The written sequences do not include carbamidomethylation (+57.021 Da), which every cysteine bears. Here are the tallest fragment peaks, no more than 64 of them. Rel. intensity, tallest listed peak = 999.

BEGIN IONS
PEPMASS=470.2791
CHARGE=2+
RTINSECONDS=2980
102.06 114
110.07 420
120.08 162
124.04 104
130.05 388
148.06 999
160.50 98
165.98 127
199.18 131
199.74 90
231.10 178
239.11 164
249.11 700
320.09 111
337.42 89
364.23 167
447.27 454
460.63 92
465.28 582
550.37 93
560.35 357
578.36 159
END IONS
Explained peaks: y1 +E 148.06 | y2 +T 249.11 | b3 +LIH 364.23 | b4 +T 465.28 | b5 +L 578.36 | y1-H2O 130.05 | y2-H2O 231.10 | b4-H2O 447.27 | b5-H2O 560.35 | a2 199.18 | a5 550.37 | internal HT 239.11 | Imm-E 102.06 | Imm-H 110.07
Sequence: LIHTLITE
Probability correct: 0.99
Runners-up: none found
Monoisotopic mass: 938.5437 Da
Matched intensity: 85%
Bonds covered: 5 of 7
Observed mass: 938.544 Da

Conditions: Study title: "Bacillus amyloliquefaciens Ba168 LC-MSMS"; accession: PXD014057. The sample was sourced from Bacillus amyloliquefaciens. Shotgun proteomic profiling of the secreted proteins of the biocontrol strain Bacillus amyloliquefaciens Ba168 to identify antimicrobial proteins active against apple blue mold (Penicillium expansum). A single culture supernatant protein sample was analysed; no comparative groups. Conditions of this sample: strain: Ba168 (CGMCC 6462); material: culture supernatant proteins; medium: inorganic nitrogen medium (glucose, ammonium sulfate); time: 72 h; extract: ammonium sulfate precipitate, tryptic digest. Enzyme: trypsin. Recorded on Q Exactive.